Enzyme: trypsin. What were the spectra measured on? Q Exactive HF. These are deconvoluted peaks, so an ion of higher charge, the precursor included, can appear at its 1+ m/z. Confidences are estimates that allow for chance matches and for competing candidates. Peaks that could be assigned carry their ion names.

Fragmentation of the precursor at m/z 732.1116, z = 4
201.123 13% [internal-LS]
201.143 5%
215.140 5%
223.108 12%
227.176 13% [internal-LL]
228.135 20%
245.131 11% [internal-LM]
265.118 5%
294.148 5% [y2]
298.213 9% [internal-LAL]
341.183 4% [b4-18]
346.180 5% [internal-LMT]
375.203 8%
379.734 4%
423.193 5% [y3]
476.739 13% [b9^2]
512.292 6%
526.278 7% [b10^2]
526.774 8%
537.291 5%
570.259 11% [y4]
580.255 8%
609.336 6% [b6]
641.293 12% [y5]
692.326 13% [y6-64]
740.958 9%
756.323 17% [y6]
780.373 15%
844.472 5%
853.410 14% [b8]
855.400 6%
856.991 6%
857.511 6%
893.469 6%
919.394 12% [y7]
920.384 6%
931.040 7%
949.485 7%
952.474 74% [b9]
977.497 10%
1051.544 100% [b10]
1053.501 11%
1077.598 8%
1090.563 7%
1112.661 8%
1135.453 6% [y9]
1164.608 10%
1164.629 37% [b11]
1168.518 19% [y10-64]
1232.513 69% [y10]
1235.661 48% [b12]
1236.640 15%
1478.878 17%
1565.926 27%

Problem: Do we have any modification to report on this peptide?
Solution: Yes, it has oxidation on M25.

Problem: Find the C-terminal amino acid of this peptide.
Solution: Lysine, written K.

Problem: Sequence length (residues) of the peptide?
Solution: Residues: 26.

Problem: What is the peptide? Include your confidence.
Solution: ALSSHLEDVVLALLMTPSEYDAFEM[+15.9949]K (99%)

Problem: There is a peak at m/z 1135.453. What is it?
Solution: That's y9 at m/z 1135.453, in other words the last 9 residues (SEYDAFEMK), charge 1+.

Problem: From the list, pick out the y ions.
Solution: y2, y3, y4, y5, y6, y7, y9 and y10.

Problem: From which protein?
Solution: Annexin (anxa1c, Q804H0), residues 94 to 119.

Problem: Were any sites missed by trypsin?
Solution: No missed cleavages.